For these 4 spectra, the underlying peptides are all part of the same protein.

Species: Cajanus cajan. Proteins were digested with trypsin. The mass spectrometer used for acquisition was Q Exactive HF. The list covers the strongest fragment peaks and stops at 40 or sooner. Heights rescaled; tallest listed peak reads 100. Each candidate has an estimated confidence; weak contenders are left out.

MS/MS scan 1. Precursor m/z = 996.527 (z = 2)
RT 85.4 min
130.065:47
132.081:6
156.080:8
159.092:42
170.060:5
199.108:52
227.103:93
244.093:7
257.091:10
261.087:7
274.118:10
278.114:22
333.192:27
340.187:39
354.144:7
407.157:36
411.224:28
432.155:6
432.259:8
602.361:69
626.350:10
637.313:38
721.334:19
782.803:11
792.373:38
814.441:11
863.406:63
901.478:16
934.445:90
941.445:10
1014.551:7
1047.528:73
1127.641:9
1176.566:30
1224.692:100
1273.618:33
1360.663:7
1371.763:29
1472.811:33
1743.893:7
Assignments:
- y5+, 602.361
- y7+, 814.441
- y8+, 901.478
- y9+, 1014.551
- y10+, 1127.641
- y11+, 1224.692
- y12+, 1371.763
- y13+, 1472.811
- b2+, 278.114
- b3+, 407.157
- b2-NH3+, 261.087
Top candidate: YNEITFPILSPDPTTKR
Chance of being right: 99%

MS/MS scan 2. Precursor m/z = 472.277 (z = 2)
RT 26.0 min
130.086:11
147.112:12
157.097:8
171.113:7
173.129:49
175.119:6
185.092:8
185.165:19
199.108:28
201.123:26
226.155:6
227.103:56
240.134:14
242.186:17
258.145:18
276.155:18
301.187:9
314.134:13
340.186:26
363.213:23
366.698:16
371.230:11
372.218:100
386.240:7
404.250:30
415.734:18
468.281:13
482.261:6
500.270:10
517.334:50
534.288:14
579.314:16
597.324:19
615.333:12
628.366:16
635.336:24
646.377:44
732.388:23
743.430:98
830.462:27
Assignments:
- y1+, 147.112
- y2+, 276.155
- y3+, 404.250
- y4+, 517.334
- y5+, 646.377
- y6+, 743.430
- y6++, 372.218
- y7+, 830.462
- y7++, 415.734
- b2+, 201.123
- y1-NH3+, 130.086
- y2-H2O+, 258.145
- y3-H2O+, 386.240
- y5-H2O+, 628.366
- y6-H2O++, 363.213
- a2+, 173.129
- SP-CO internal, 157.097
- SP internal, 185.092
- PE-CO internal, 199.108
- PE internal, 227.103
- IK internal, 242.186
- SPE internal, 314.134
- PEI internal, 340.186
- EIK internal, 371.230
- PEIK internal, 468.281
- EIKE internal, 500.270
- PEIKE internal, 597.324
Top candidate: ISPEIKEK
Chance of being right: 99%

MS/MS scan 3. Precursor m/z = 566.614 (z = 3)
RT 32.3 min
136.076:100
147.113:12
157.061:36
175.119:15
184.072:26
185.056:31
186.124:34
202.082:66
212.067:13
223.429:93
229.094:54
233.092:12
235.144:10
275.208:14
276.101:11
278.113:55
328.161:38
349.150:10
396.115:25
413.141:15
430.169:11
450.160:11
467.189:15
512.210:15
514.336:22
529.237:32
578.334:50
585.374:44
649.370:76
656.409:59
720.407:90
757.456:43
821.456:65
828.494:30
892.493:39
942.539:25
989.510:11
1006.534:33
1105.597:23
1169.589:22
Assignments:
- y1+, 147.113
- y2+, 275.208
- y5+, 578.334
- y6+, 649.370
- y7+, 720.407
- y8+, 821.456
- y9+, 892.493
- y10+, 1006.534
- y11+, 1169.589
- b2+, 202.082
- b4+, 430.169
- b5+, 529.237
- y5-CH4SO+, 514.336
- y6-CH4SO+, 585.374
- y7-CH4SO+, 656.409
- y8-CH4SO+, 757.456
- y9-CH4SO+, 828.494
- y10-CH4SO+, 942.539
- y10-NH3+, 989.510
- y11-CH4SO+, 1105.597
- b2-H2O+, 184.072
- b2-NH3+, 185.056
- b4-NH3+, 413.141
- b5-NH3+, 512.210
- NN internal, 229.094
- AGM[Oxidation] internal, 276.101
- YN internal, 278.113
- NNV internal, 328.161
- YNA internal, 349.150
- imm(Y), 136.076
Top candidate: SNNNVYNATAAGM[Oxidation]VKK
Chance of being right: 99%

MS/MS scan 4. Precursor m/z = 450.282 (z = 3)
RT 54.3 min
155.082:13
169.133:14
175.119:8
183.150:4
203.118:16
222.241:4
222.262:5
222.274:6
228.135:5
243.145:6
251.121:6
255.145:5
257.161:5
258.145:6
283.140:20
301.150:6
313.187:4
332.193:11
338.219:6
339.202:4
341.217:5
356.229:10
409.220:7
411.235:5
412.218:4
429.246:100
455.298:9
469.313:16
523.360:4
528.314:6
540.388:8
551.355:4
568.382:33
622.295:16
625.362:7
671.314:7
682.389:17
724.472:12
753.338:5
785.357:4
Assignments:
- y3+, 332.193
- y4+, 429.246
- y5+, 528.314
- y6+, 625.362
- y6++, 313.187
- y7+, 682.389
- b2+, 243.145
- b3+, 356.229
- b4+, 469.313
- b5+, 568.382
- b7+, 724.472
- y2-H2O+, 257.161
- y2-NH3+, 258.145
- y4-H2O+, 411.235
- y4-NH3+, 412.218
- b3-H2O+, 338.219
- b3-NH3+, 339.202
- b5-NH3+, 551.355
- a5+, 540.388
- GP internal, 155.082
- NI internal, 228.135
- PGQ internal, 283.140
- NII internal, 341.217
Top candidate: KNIIVVGPVPGQK
Chance of being right: 99%

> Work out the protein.
Cytochrome f (petA, A0A1D8DAS4).

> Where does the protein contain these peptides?
ISPEIKEK (124-131), KNIIVVGPVPGQK (145-157), YNEITFPILSPDPTTKR (158-174), SNNNVYNATAAGMVKK (201-216).

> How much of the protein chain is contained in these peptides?
Of the 320 residues in the protein, the peptides cover 54, or 17%.